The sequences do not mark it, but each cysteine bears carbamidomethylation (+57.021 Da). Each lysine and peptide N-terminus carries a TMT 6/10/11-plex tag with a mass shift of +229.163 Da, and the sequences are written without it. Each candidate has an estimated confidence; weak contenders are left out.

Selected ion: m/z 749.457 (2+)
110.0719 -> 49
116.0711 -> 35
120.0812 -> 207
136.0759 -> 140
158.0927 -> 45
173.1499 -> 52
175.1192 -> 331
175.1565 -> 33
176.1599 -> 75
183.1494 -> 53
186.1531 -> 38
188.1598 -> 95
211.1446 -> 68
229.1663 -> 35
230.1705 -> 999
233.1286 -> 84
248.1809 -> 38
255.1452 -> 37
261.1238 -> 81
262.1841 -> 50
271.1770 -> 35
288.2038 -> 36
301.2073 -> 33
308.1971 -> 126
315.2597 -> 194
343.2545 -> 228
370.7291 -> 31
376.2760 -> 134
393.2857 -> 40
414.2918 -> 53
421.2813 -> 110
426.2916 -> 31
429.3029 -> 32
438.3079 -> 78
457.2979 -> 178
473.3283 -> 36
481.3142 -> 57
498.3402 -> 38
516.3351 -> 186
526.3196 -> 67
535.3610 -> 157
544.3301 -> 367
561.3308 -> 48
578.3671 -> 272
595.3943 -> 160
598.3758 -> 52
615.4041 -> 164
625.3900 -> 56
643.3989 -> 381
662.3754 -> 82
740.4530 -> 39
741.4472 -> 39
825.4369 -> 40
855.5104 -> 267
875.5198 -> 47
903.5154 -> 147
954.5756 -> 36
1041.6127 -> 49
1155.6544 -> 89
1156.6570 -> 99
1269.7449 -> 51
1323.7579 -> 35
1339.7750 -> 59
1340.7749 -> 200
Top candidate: LNSVPYPPLLR
Confidence in the match: 99%
Close rivals: none
Elemental formula: C68[13C]4H117N16[15N]O17 | Monoisotopic mass: 1496.8918 Da | From protein: Small ribosomal subunit protein mS34 (Mrps34, Q9JIK9) | Precursor neutral mass: 1496.899 Da | Order taken from the database: P8-L9
Explained peaks:
y1+: 175.1192
y2+: 288.2038
y4+: 498.3402
y5+: 595.3943
y7+: 855.5104
y8+: 954.5756
y9+: 1041.6127
y10+: 1155.6544
b1+: 343.2545
b2+: 457.2979
b3+: 544.3301
b4+: 643.3989
b5+: 740.4530
b6+: 903.5154
y1-NH3+: 158.0927
y2-NH3+: 271.1770
y4-NH3+: 481.3142
y5-NH3+: 578.3671
b3-H2O+: 526.3196
b4-H2O+: 625.3900
a1+: 315.2597
a2+: 429.3029
a3+: 516.3351
a4+: 615.4041
a6+: 875.5198
internal-PL-CO: 183.1494
internal-PL: 211.1446
internal-PY-CO: 233.1286
internal-PY: 261.1238
internal-PPL: 308.1971
internal-PPLL: 421.2813
immonium Y: 136.0759
tag ion: 230.1705
y10+ isotope: 1156.6570

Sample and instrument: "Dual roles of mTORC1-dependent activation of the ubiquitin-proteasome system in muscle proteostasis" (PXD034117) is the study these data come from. In terms of species, the sample is from Mus musculus. Experimental condition: material: skeletal muscle. Proteins were subjected to digestion with trypsin. Acquisition was done on Q Exactive HF.